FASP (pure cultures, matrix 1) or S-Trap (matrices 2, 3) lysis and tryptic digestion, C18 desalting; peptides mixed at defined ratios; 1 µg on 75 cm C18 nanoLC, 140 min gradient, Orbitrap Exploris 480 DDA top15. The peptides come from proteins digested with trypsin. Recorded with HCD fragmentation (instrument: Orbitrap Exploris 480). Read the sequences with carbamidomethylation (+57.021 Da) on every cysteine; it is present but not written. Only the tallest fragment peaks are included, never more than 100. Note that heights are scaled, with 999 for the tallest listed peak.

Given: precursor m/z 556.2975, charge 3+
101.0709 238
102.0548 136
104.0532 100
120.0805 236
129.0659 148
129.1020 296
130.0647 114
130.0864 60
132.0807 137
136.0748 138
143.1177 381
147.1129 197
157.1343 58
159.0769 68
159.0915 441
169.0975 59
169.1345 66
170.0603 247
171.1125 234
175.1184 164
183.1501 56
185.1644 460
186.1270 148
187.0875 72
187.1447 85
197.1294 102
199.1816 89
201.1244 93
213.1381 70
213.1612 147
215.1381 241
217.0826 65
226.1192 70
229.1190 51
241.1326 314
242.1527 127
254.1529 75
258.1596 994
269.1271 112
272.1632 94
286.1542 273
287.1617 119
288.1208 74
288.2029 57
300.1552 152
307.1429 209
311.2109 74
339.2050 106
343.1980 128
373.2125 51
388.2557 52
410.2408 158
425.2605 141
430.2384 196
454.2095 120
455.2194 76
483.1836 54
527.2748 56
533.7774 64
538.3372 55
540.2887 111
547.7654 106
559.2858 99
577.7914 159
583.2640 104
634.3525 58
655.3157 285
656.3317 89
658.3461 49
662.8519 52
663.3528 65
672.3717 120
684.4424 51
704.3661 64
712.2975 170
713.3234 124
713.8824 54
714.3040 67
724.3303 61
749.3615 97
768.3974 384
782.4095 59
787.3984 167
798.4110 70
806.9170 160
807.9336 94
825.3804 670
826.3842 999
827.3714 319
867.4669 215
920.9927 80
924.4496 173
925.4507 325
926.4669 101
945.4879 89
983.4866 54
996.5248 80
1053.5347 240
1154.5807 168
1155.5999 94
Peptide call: GALTGLTGEVLDDHLR - very strong
Modifications: none; Elemental formula: C71H119N21O25; Monoisotopic mass: 1665.8686 Da; Error: +1.2 ppm; Neutral mass: 1665.871 Da
Peaks accounted for: y1 = 175.12 | y2 = 288.20 | y3 = 425.26 | y3++ = 213.14 | y4 = 540.29 | y5 = 655.32 | y6 = 768.40 | y7 = 867.47 | y8 = 996.52 | y9 = 1053.53 | y9++ = 527.27 | y10 = 1154.58 | y10++ = 577.79 | y12++ = 662.85 | b2 = 129.07 | b3 = 242.15 | b4 = 343.20 | y13-H2O++ = 704.37 | b9-H2O = 782.41 | a2 = 101.07 | immonium E = 102.05 | y12++ M+1 = 663.35
Apparently also in the isolation window: WVLEEFCK (2+, m/z 555.77): y1 = 147.11 | b2 = 286.15 | y2 = 307.14 | y3 = 454.21 | y5 = 712.30 | y6 = 825.38 | y7 = 924.45